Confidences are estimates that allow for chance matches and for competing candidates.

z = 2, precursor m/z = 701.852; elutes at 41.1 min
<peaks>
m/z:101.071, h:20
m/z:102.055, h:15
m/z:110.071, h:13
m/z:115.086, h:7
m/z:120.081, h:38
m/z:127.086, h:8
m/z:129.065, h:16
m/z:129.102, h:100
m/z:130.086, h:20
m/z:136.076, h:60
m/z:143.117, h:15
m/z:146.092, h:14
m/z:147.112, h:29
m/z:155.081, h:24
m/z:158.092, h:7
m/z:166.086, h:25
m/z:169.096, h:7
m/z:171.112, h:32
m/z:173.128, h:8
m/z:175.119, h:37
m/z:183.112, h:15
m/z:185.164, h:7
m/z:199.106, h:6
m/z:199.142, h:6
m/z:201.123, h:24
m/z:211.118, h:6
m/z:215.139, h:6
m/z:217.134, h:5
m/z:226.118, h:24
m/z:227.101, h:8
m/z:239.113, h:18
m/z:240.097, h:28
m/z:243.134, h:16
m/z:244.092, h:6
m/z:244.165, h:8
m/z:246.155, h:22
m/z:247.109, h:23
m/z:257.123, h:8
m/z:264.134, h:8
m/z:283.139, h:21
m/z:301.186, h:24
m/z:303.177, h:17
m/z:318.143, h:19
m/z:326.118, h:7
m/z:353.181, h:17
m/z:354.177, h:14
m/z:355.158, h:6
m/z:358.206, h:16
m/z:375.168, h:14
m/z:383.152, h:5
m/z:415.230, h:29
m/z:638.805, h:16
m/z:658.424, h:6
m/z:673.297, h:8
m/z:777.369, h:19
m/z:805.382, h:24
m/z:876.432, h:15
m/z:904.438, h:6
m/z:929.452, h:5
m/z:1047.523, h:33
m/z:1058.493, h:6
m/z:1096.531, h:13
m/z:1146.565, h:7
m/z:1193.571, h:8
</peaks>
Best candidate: QQIEVGAFDGGPGK
Conf.: 99%
Modifications: none; Molecular formula: C61H95N17O21; Calculated mass: 1401.6888 Da; Bond coverage: 7 of 13; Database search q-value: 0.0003; Species: Phaeodactylum tricornutum; Precursor neutral mass: 1401.689 Da
Ions assigned:
<peaks>
m/z:101.071, h:20, annotation:a1
m/z:102.055, h:15, annotation:imm E
m/z:110.071, h:13, annotation:unassigned
m/z:115.086, h:7, annotation:unassigned
m/z:120.081, h:38, annotation:imm F
m/z:127.086, h:8, annotation:unassigned
m/z:129.065, h:16, annotation:unassigned
m/z:129.102, h:100, annotation:y1-H2O
m/z:130.086, h:20, annotation:y1-NH3
m/z:136.076, h:60, annotation:unassigned
m/z:143.117, h:15, annotation:unassigned
m/z:146.092, h:14, annotation:unassigned
m/z:147.112, h:29, annotation:y1
m/z:155.081, h:24, annotation:unassigned
m/z:158.092, h:7, annotation:unassigned
m/z:166.086, h:25, annotation:unassigned
m/z:169.096, h:7, annotation:unassigned
m/z:171.112, h:32, annotation:unassigned
m/z:173.128, h:8, annotation:unassigned
m/z:175.119, h:37, annotation:unassigned
m/z:183.112, h:15, annotation:unassigned
m/z:185.164, h:7, annotation:unassigned
m/z:199.106, h:6, annotation:unassigned
m/z:199.142, h:6, annotation:unassigned
m/z:201.123, h:24, annotation:unassigned
m/z:211.118, h:6, annotation:unassigned
m/z:215.139, h:6, annotation:unassigned
m/z:217.134, h:5, annotation:unassigned
m/z:226.118, h:24, annotation:unassigned
m/z:227.101, h:8, annotation:unassigned
m/z:239.113, h:18, annotation:b2-H2O
m/z:240.097, h:28, annotation:b2-NH3
m/z:243.134, h:16, annotation:unassigned
m/z:244.092, h:6, annotation:unassigned
m/z:244.165, h:8, annotation:unassigned
m/z:246.155, h:22, annotation:unassigned
m/z:247.109, h:23, annotation:unassigned
m/z:257.123, h:8, annotation:b2
m/z:264.134, h:8, annotation:unassigned
m/z:283.139, h:21, annotation:unassigned
m/z:301.186, h:24, annotation:y3
m/z:303.177, h:17, annotation:unassigned
m/z:318.143, h:19, annotation:unassigned
m/z:326.118, h:7, annotation:unassigned
m/z:353.181, h:17, annotation:b3-NH3
m/z:354.177, h:14, annotation:unassigned
m/z:355.158, h:6, annotation:unassigned
m/z:358.206, h:16, annotation:y4
m/z:375.168, h:14, annotation:unassigned
m/z:383.152, h:5, annotation:unassigned
m/z:415.230, h:29, annotation:y5
m/z:638.805, h:16, annotation:unassigned
m/z:658.424, h:6, annotation:unassigned
m/z:673.297, h:8, annotation:unassigned
m/z:777.369, h:19, annotation:unassigned
m/z:805.382, h:24, annotation:y9
m/z:876.432, h:15, annotation:unassigned
m/z:904.438, h:6, annotation:y10
m/z:929.452, h:5, annotation:unassigned
m/z:1047.523, h:33, annotation:unassigned
m/z:1058.493, h:6, annotation:unassigned
m/z:1096.531, h:13, annotation:unassigned
m/z:1146.565, h:7, annotation:y12
m/z:1193.571, h:8, annotation:unassigned
</peaks>

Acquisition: The analysed material came from Phaeodactylum tricornutum. Sample conditions: strain: Pt1 CCMP2561; material: cells; time: 7 days. Proteolytic enzyme: trypsin. Instrument: Q Exactive HF; fragmentation: HCD.